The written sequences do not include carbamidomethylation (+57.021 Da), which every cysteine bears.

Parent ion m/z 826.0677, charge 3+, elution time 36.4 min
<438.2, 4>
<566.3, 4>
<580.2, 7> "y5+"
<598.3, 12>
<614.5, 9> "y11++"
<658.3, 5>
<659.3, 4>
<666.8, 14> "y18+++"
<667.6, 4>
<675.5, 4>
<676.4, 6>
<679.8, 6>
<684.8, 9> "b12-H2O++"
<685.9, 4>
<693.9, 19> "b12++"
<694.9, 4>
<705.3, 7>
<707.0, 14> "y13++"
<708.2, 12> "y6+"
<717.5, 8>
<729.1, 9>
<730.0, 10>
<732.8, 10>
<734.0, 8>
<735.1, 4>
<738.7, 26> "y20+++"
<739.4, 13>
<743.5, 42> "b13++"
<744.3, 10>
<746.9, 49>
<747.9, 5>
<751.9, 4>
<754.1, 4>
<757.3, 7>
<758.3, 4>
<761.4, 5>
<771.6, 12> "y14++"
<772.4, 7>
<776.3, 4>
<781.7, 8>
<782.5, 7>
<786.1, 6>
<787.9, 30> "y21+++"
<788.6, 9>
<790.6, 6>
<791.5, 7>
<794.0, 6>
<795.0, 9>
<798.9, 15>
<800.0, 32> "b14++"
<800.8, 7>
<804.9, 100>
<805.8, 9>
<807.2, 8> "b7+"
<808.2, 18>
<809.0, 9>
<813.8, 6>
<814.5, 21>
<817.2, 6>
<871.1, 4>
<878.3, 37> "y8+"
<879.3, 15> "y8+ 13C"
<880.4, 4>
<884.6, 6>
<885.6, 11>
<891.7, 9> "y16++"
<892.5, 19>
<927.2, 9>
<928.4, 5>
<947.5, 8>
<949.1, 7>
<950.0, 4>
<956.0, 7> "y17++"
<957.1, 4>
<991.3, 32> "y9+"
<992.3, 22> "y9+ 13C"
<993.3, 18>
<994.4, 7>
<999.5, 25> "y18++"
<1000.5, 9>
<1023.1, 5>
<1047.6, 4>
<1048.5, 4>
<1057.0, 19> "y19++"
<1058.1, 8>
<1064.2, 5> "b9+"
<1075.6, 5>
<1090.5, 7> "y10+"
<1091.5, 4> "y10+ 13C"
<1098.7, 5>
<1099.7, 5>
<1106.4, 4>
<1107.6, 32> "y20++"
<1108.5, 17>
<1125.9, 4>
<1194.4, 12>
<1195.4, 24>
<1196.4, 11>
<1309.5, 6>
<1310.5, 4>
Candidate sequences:
1) DFTDSQLQEGKHVIGLQM[Oxidation]GSNR, probability 99%
Molecular formula: C103H166N32O37S | Monoisotopic mass: 2475.1812 Da | Precursor error: +0.0 ppm | Intensity explained: 39% | Species: Mus musculus | Order taken from the database: G10-K11, G15-L16, M18-R22

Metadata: The material is from Mus musculus. Sample conditions: strain: CD-1; material: seminal vesicle; health: orchidectomized; treatment: vehicle (corn oil); time: 5 days daily injection, 24 h after last dose. enzyme=trypsin. MS/MS acquired on LTQ Orbitrap Velos. MS2 resolution: low (0.5 m/z tolerance).